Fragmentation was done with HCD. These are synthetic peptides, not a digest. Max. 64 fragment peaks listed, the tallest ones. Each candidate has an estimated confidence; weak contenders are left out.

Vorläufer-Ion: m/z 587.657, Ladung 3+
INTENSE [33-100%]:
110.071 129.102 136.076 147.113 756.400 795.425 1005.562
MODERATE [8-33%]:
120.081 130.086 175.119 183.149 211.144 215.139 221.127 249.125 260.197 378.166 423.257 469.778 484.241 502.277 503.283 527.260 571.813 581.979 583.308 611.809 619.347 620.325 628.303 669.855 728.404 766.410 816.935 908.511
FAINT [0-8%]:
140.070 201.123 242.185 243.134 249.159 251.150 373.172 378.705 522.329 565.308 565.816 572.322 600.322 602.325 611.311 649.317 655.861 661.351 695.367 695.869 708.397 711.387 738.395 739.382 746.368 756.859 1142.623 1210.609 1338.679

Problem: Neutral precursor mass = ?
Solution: 1759.949 Da, i.e. (m/z − 1.00728) × 3.

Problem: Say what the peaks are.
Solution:
ion	m/z
y1 +K	147.113
y2 +L	260.197
y3 +Y	423.257
y4 +V	522.329
y6 +GE	708.397
y7 +S	795.425
y8 +I	908.511
y9 +P	1005.562
y9++	503.283
y10 +H	1142.623
y10++	571.813
y13++ +FEI	766.410
y14++ +T	816.935
b5	619.347
b6 +H	756.400
b6++	378.705
b11++	620.325
b12++ +V	669.855
y1-H2O	129.102
y1-NH3	130.086
y2-H2O	242.185
b5-NH3	602.325
b6-H2O	738.395
b6-NH3	739.382
b11-H2O++	611.311
b11-NH3++	611.809
b12-NH3++	661.351
a6	728.404
precursor-NH3+++	581.979
internal-PI-CO	183.149
internal-IS	201.123
internal-PI	211.144
internal-EI-CO	215.139
internal-TF-CO	221.127
internal-EI	243.134
internal-TF	249.125
internal-IH	251.150
internal-SGEV	373.172
internal-TFE	378.166
internal-PISGE	484.241
internal-FEIH	527.260
internal-PISGEV	583.308
imm H	110.071
imm F	120.081
imm Y	136.076

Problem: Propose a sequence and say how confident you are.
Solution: KTFEIHPISGEVYLK
Estimated confidence: secure

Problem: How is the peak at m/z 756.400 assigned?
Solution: m/z 756.400, ion b6, the first 6 residues (KTFEIH), charge 1+.

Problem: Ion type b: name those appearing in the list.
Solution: b5, b6, b11 and b12.

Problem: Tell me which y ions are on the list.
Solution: y1, y2, y3, y4, y6, y7, y8, y9, y10, y13 and y14.